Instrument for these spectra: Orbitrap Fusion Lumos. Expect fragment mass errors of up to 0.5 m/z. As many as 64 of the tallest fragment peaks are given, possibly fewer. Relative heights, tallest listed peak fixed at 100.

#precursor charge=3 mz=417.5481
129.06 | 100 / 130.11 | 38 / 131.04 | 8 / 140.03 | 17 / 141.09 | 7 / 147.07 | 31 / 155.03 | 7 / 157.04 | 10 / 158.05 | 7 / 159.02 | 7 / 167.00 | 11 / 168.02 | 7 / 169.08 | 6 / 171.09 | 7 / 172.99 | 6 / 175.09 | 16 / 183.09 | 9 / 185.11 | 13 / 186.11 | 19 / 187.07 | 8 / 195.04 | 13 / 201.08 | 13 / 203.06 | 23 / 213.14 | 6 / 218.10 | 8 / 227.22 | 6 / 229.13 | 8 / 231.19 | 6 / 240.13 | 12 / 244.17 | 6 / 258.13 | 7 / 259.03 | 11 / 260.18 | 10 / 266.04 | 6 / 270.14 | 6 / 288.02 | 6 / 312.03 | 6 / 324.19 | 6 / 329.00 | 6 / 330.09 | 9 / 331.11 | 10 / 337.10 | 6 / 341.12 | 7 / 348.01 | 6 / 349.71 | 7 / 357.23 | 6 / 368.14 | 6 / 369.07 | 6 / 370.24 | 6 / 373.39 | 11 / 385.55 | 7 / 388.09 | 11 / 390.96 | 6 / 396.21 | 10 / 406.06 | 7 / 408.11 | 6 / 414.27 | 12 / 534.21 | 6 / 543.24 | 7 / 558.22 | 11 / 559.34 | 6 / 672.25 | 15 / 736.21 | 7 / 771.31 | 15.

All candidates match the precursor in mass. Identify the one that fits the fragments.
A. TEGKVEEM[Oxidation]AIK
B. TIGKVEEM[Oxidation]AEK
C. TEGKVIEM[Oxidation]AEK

A, TEGKVEEM[Oxidation]AIK.

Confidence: 99%
Ions assigned:
  129.06 y1-H2O
  147.07 y1
  203.06 a2
  231.19 b2
  258.13 b5++
  288.02 b3
  331.11 y3
  736.21 y6